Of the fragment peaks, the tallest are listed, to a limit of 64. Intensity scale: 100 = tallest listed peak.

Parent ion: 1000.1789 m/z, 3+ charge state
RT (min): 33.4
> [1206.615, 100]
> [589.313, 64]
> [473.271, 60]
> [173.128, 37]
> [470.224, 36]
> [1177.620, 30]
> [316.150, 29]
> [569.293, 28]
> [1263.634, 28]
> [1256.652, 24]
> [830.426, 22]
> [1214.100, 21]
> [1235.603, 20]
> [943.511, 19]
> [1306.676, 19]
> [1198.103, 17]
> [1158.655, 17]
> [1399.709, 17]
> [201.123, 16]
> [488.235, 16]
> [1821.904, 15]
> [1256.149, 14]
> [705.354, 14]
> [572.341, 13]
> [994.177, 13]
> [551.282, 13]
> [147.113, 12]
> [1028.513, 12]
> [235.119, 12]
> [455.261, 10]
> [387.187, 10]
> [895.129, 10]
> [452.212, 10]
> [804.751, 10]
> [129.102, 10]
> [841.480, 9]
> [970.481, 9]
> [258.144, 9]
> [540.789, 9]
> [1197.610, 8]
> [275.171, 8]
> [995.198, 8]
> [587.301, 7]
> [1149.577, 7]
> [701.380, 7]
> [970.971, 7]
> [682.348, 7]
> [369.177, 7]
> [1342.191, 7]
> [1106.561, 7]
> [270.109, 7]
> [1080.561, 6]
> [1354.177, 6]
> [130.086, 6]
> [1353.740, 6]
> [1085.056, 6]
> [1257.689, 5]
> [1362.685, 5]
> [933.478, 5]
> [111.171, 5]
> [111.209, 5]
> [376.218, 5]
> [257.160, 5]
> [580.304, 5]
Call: SLDATVPYYRDALGLGEPHIEEVPTQK [0.99]
Modifications: none
Monoisotopic mass: 2997.5084 Da
Precursor mass error: +2.2 ppm
Share of listed intensity explained: 86%
Source protein: Methylmalonyl-CoA epimerase (Amuc_0200, B2UM95)
Fragment annotation: y1 (147.113), y2 (275.171), y3 (376.218), y4 (473.271), y5 (572.341), y6 (701.380), y7 (830.426), y8 (943.511), y9 (1080.561), y9^2 (540.789), y10 (1177.620), y10^2 (589.313), y11 (1306.676), y12^2 (682.348), y21^2 (1206.615), y22^2 (1256.149), y24^2 (1342.191), y24^3 (895.129), y25^2 (1399.709), y25^3 (933.478), b2 (201.123), b3 (316.150), b4 (387.187), b5 (488.235), b6 (587.301), b17 (1821.904), b19^2 (1028.513), b20^2 (1085.056), b21^2 (1149.577), b22^2 (1214.100), b23^2 (1263.634), b25^2 (1362.685), y1-18 (129.102), y1-17 (130.086), y2-18 (257.160), y2-17 (258.144), y4-18 (455.261), y10-18^2 (580.304), y21-18^2 (1197.610), y21-17^2 (1198.103), b4-18 (369.177), b5-18 (470.224), b6-18 (569.293), b25-17^2 (1354.177), a2 (173.128), precursor-18^3 (994.177), int(PH) (235.119), int(PHIEEV) (705.354), y22^2 M+1 (1256.652)

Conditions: In terms of species, the sample is from Akkermansia muciniphila ATCC BAA-835. Sample conditions: strain: MucT (ATCC BAA-835); material: cells; medium: basal medium; treatment: vehicle control; time: 12 h. The digesting enzyme was trypsin. The instrument in this experiment was Orbitrap Exploris 480; ions were fragmented by HCD.